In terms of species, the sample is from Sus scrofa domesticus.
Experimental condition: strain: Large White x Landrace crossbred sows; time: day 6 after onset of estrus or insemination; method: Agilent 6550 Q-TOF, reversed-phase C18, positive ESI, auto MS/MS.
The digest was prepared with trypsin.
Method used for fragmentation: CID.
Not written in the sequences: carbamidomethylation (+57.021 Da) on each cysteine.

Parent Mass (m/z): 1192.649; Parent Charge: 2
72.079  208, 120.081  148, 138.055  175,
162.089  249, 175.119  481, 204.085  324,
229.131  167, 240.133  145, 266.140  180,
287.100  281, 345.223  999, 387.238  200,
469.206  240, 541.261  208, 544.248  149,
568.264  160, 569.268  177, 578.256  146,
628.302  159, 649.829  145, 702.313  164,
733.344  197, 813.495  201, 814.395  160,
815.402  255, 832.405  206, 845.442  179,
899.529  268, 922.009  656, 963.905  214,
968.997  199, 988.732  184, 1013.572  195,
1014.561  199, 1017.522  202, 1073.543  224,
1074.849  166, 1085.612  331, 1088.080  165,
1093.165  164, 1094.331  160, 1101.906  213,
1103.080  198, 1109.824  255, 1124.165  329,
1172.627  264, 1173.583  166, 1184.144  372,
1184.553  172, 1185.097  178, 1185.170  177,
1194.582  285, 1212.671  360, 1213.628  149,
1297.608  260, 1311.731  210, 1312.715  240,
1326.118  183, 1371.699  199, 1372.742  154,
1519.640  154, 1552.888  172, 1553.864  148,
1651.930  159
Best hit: SVDNGIFVQLVQANSPASLVGLR
Est. probability: 90%
Could also be: -
Modified residues: none | Formula: C105H174N30O33 | Explained intensity: 37% | Backbone bonds with an ion: 8 of 22 | Precursor neutral mass: 2383.283 Da
Fragment ions: 72.08 -> imm V | 120.08 -> imm F | 175.12 -> y1 | 345.22 -> y3 | 568.26 -> b6-H2O | 569.27 -> b6-NH3 | 733.34 -> b7 | 814.40 -> b8-H2O | 815.40 -> b8-NH3 | 832.41 -> b8 | 899.53 -> y9 | 1013.57 -> y10 | 1073.54 -> b10 | 1172.63 -> b11 | 1184.14 -> prec-NH3^2+ | 1212.67 -> y12 | 1311.73 -> y13 | 1371.70 -> b13 | 1552.89 -> y15 | 1651.93 -> y16